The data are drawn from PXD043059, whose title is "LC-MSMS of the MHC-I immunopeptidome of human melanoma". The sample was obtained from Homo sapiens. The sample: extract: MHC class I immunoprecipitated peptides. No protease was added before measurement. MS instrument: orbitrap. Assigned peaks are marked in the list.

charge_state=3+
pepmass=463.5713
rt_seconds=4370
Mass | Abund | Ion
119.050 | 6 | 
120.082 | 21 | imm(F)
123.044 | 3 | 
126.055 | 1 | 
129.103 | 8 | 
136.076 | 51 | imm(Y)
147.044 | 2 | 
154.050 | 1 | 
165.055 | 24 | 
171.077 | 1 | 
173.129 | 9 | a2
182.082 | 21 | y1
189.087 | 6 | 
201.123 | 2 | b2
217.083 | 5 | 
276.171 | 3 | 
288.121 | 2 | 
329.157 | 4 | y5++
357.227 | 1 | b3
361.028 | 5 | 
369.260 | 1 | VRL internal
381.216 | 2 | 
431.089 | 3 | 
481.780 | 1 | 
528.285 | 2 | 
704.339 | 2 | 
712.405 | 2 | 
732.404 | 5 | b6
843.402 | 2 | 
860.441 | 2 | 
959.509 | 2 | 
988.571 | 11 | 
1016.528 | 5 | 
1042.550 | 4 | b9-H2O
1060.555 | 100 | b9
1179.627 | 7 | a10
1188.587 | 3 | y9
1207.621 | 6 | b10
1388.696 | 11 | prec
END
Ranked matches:
1. TVRLFDRGDFY [confident, 99%]
PTMs: none | Molecular formula: C64H93N17O18 | Intensity explained: 71% | Protein: DNA mismatch repair protein Msh2 (MSH2, P43246) | Precursor neutral mass: 1387.692 Da | Residues whose order the peaks leave open: T1-V2, L4-D6, R7-D9